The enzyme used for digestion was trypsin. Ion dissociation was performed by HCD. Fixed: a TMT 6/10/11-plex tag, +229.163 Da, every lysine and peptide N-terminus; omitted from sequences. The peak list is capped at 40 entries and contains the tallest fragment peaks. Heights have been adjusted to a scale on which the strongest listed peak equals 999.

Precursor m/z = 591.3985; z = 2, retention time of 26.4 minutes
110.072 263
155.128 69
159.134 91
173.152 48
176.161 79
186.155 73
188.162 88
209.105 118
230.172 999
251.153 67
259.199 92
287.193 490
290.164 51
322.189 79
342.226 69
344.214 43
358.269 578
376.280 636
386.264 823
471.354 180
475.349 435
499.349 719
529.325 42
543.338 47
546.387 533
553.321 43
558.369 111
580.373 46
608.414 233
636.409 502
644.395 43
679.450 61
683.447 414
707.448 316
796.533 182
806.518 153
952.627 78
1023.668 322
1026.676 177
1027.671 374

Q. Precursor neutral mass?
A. 1180.782 Da, where the mass equals 2 times (m/z − 1.00728).

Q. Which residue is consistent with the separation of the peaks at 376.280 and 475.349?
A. The gap equals 99.069 and corresponds to valine (V), which has a residue mass of 99.068.

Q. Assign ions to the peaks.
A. y1 = 376.280 | y2 = 475.349 | y3 = 546.387 | y4 = 683.447 | y4++ = 342.226 | y5 = 796.533 | b1 = 287.193 | b2 = 386.264 | b3 = 499.349 | b4 = 636.409 | b5 = 707.448 | b6 = 806.518 | a1 = 259.199 | a2 = 358.269 | a3 = 471.354 | a4 = 608.414 | a5 = 679.450 | int(HA) = 209.105 | int(LH) = 251.153 | int(LHA) = 322.189 | H immonium = 110.072 | whole tag = 230.172

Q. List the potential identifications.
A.
1. GVLHAVK (99%)

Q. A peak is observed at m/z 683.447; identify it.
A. The ion observed at m/z 683.447 is y4. It represents the last 4 residues (HAVK), charge 1+.